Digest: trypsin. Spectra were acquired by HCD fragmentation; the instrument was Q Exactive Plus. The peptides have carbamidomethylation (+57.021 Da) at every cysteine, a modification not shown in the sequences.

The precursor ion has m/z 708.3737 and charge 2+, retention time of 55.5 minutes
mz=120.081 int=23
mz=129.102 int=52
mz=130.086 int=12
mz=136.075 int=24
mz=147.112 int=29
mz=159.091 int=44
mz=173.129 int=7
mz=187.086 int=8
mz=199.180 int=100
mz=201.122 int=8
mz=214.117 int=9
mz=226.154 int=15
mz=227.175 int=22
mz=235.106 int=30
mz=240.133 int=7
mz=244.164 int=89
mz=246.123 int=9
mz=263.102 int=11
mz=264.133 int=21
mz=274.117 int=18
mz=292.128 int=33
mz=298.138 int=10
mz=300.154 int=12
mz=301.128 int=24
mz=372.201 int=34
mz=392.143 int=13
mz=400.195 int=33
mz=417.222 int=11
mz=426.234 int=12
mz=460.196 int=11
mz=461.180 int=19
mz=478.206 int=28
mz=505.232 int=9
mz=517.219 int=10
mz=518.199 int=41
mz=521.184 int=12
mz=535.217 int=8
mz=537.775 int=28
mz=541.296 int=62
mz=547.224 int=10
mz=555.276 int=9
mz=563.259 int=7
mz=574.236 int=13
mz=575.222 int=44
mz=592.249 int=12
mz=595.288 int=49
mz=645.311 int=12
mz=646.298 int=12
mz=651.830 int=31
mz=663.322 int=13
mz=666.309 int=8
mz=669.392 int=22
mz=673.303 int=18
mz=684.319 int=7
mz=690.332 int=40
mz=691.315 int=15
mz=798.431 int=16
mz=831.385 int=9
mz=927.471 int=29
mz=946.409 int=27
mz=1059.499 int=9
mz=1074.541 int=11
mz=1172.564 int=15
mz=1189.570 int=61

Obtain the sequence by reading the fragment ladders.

Since the precursor at m/z 708.3737 has charge 2+, its neutral mass is 1414.733 Da.

Beginning at water plus a proton (19.018), read the y ions from the C-terminus:
y1 147.112: +128.094 = K
y2 244.164: +97.052 = P
y? 541.296: +297.132 = an unassigned stretch
y? 669.392: +128.096 = K
y? 798.431: +129.039 = E
y? 927.471: +129.040 = E
y? 1074.541: +147.070 = F
y? 1189.570: +115.029 = tentatively D
Gap between the last y ion and the whole peptide (MH+): 226.17 = tentatively L/I + L/I

The steps fix [226.17][115.029]FEEK[297.132]PK, where a mass stands for residues that they leave open.

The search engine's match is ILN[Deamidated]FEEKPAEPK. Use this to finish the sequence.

The gap of 226.17 is IL, calculated 226.168.
The gap of 115.029 is N[Deamidated], calculated 115.027.
The gap of 297.132 is PAE, calculated 297.132.
The peptide's calculated mass is 1414.734 Da.

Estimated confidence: very high, 99%
Annotated peaks:
- y1, 147.112
- y2, 244.164
- y5, 541.296
- y6, 669.392
- y7, 798.431
- y8, 927.471
- y9, 1074.541
- y9++, 537.775
- y10, 1189.570
- y10++, 595.288
- y11++, 651.830
- b2, 227.175
- y1-H2O, 129.102
- y1-NH3, 130.086
- y2-H2O, 226.154
- y4-H2O, 426.234
- a2, 199.180
- int N[Deamidated]F-CO, 235.106
- int N[Deamidated]F, 263.102
- int PAE, 298.138
- int N[Deamidated]FE, 392.143
- int N[Deamidated]FEE, 521.184
- Imm-F, 120.081